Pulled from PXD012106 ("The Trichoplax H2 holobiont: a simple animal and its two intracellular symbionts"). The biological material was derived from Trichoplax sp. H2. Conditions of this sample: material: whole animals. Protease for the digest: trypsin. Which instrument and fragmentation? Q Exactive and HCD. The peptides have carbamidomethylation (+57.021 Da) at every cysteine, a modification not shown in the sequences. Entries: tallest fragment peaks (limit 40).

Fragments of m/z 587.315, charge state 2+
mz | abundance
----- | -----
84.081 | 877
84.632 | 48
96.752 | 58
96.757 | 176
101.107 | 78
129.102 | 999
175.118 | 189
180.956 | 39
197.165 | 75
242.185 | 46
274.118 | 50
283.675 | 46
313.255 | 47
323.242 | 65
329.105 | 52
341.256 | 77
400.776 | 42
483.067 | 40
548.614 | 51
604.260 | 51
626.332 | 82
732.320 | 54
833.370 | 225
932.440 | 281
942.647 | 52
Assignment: KLVTQAENDR 0.99
Mods: none | Elemental formula: C48H84N16O18 | Intensity explained: 52% | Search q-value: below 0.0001 | Source protein: Centrosomal protein of 57 kDa (TRIADDRAFT_56621, B3RYN7) | Residues: 146-155 | Neutral mass: 1172.615 Da | Stretches of unproven order: K1-L2, A6-D9
Assignments: 175.118 -> y1, 604.260 -> y5, 732.320 -> y6, 833.370 -> y7, 932.440 -> y8, 242.185 -> b2, 341.256 -> b3, 323.242 -> b3-H2O, 101.107 -> a1, 313.255 -> a3, 84.081 -> immonium K-NH3